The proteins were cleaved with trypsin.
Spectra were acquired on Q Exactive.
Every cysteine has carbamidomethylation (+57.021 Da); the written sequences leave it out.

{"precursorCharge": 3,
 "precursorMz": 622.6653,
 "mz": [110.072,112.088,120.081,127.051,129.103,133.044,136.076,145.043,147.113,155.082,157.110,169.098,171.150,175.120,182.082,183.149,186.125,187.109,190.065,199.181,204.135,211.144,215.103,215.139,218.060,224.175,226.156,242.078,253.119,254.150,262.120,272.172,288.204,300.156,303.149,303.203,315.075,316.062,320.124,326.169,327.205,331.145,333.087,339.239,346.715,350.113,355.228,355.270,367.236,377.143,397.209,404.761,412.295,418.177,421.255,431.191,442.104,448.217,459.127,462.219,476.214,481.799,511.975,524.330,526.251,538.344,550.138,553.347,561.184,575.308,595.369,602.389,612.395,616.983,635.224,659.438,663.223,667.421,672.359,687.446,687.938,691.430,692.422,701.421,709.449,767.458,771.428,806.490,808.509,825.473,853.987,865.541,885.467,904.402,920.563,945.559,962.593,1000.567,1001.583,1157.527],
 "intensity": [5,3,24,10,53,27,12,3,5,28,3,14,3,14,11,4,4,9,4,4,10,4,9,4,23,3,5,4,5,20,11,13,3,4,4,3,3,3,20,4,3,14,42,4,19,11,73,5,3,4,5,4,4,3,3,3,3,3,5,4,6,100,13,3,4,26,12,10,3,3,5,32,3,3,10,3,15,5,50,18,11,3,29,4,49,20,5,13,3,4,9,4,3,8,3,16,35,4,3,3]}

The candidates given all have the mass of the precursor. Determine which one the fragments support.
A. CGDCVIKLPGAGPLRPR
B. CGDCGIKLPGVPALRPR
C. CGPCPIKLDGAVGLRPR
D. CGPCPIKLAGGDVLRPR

B, i.e. CGDCGIKLPGVPALRPR. Per candidate, the matched b and y ions number 6 for A, 19 for B, 3 for C and 3 for D.

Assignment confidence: 99%
Peak identities: 112.088 [R-NH3 immonium] | 133.044 [a1+] | 155.082 [int(PG)] | 157.110 [y1-H2O+] | 169.098 [int(PA)] | 175.120 [y1+] | 183.149 [int(LP-CO)] | 190.065 [a2+] | 211.144 [int(LP)] | 218.060 [b2+] | 254.150 [int(PGV)] | 272.172 [y2+] | 315.075 [b3-H2O+] | 331.145 [int(CGI)] | 333.087 [b3+] | 339.239 [int(KLP)] | 346.715 [y6-NH3++] | 355.228 [y6++] | 355.270 [int(IKL)] | 367.236 [int(LPGV)] | 404.761 [y7++] | 412.295 [int(GIKL)] | 481.799 [y9++] | 511.975 [y14+++] | 524.330 [y4-NH3+] | 538.344 [y10++] | 550.138 [b5+] | 595.369 [y5-NH3+] | 602.389 [y11++] | 612.395 [y5+] | 663.223 [b6+] | 687.446 [y13++] | 692.422 [y6-NH3+] | 709.449 [y6+] | 767.458 [y14++] | 808.509 [y7+] | 865.541 [y8+] | 904.402 [b8+] | 945.559 [y9-NH3+] | 962.593 [y9+]